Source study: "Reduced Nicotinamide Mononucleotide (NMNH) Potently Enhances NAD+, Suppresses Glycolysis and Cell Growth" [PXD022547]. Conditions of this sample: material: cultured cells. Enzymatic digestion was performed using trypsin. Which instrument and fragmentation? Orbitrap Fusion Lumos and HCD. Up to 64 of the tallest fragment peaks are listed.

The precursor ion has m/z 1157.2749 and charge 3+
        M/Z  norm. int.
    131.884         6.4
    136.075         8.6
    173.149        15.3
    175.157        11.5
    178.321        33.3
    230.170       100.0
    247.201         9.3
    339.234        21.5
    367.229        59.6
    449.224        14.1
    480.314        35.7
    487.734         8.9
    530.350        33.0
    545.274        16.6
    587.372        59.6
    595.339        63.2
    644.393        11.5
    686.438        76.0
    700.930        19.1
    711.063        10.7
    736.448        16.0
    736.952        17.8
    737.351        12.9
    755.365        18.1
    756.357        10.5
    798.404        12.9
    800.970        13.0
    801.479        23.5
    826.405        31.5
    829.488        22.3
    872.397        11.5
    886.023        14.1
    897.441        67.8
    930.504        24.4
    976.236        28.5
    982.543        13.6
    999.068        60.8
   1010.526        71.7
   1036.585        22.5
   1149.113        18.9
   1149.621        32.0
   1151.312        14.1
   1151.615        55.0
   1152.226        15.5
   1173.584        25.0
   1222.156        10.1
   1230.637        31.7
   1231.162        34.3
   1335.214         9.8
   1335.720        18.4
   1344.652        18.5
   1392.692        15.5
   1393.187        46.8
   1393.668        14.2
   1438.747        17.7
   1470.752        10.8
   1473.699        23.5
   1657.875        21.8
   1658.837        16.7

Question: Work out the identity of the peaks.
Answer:
530.350  y3
587.372  y4
686.438  y5
801.479  y6
930.504  y7
644.393  y8++
700.930  y9++
736.448  y10++
800.970  y11++
829.488  y12++
886.023  y13++
999.068  y15++
1149.113  y18++
367.229  b1
480.314  b2
595.339  b3
755.365  b4
826.405  b5
897.441  b6
449.224  b6++
1010.526  b7
1173.584  b8
1344.652  b10
1473.699  b11
737.351  b11++
1392.692  b21++
1470.752  b23++
1222.156  y19-NH3++
339.234  a1
1151.615  p-NH3+++
136.075  Y immonium
230.170  whole tag
736.952  y10++ isotope
1149.621  y18++ isotope
1393.187  b21++ isotope

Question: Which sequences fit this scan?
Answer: (+229.16)-HIDC(+57.02)AAIYGNEPEIGEALK(+229.16)EDVGPGK(+229.16) (confidence 0.99)

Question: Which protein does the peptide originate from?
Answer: Aldo-keto reductase family 1 member A1 (AKR1A1, P14550), residues 43 to 68.